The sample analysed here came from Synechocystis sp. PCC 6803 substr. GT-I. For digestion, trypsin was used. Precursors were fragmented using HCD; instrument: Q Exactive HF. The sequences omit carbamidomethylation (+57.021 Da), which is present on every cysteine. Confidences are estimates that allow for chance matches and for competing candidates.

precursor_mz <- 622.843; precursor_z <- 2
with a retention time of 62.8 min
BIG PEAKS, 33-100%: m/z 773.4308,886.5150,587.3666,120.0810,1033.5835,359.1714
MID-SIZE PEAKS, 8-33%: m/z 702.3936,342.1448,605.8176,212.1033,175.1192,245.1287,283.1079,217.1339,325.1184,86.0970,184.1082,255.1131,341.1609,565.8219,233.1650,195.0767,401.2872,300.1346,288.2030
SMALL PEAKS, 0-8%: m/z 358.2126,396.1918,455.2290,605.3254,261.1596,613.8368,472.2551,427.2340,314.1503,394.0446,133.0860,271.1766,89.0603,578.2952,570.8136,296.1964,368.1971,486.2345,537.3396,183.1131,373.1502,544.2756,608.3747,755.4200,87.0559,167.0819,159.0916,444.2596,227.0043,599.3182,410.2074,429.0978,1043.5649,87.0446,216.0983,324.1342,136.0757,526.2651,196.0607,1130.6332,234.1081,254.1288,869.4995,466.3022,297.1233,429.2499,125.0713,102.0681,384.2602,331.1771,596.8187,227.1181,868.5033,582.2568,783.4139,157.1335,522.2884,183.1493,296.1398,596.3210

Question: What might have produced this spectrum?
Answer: NPFLADWLIR
Conf.: 99%

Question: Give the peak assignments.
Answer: imm(L/I) = 86.0970, a1 = 87.0559, imm(F) = 120.0810, imm(W) = 159.0916, y1 = 175.1192, a2 = 184.1082, b2-NH3 = 195.0767, b2 = 212.1033, int PF-CO = 217.1339, int FL-CO = 233.1650, int PF = 245.1287, int FL = 261.1596, y2-NH3 = 271.1766, y2 = 288.2030, a3 = 331.1771, b3-H2O = 341.1609, b3-NH3 = 342.1448, int PFL = 358.2126, b3 = 359.1714, int ADW = 373.1502, y3-NH3 = 384.2602, y3 = 401.2872, int PFLA = 429.2499, a4 = 444.2596, b4-NH3 = 455.2290, b4 = 472.2551, int LADW = 486.2345, b5-NH3 = 526.2651, int PFLAD = 544.2756, y9 2+ = 565.8219, y4 = 587.3666, parent-H2O 2+ = 613.8368, y5 = 702.3936, y6-H2O = 755.4200, y6 = 773.4308, y7-H2O = 868.5033, y7 = 886.5150, y8 = 1033.5835, y9 = 1130.6332